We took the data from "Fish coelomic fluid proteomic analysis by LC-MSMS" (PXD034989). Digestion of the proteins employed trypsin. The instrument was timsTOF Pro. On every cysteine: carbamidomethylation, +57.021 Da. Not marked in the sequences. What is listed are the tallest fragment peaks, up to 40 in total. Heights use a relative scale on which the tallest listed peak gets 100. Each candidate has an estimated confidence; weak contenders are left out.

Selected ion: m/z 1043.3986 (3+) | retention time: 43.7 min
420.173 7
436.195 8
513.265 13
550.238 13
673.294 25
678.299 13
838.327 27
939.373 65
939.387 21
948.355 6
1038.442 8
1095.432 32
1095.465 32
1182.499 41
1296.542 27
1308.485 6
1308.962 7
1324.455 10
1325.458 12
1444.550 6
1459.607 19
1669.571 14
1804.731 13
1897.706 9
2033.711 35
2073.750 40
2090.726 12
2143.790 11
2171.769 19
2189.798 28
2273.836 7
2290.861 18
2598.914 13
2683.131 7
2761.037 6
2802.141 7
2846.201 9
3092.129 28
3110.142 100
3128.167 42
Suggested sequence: INDGICDCCDTTDEYNSGVTCQNTCR
Reliability: confident
Formula: C118H186N38O52S5 | Theoretical neutral mass: 3127.1682 Da | Intensity explained: 64% | Residues whose order the peaks leave open: I1-I5, D7-C8, C9-T11, T12-E14, T24-R26
Matched peaks:
y_3: 436.195
b_5: 513.265
y_4: 550.238
b_6: 673.294
y_5: 678.299
y_6: 838.327
y_7: 939.373
b_8: 948.355
y_8: 1038.442
y_9: 1095.465
y_10: 1182.499
y_11: 1296.542
b_11: 1324.455
b_11 M+1: 1325.458
y_12: 1459.607
b_14: 1669.571
y_15: 1804.731
b_17: 2033.711
b_18: 2090.726
b_19-18: 2171.769
b_19: 2189.798
b_20-17: 2273.836
b_20: 2290.861
y_21-17: 2598.914
prec: 3128.167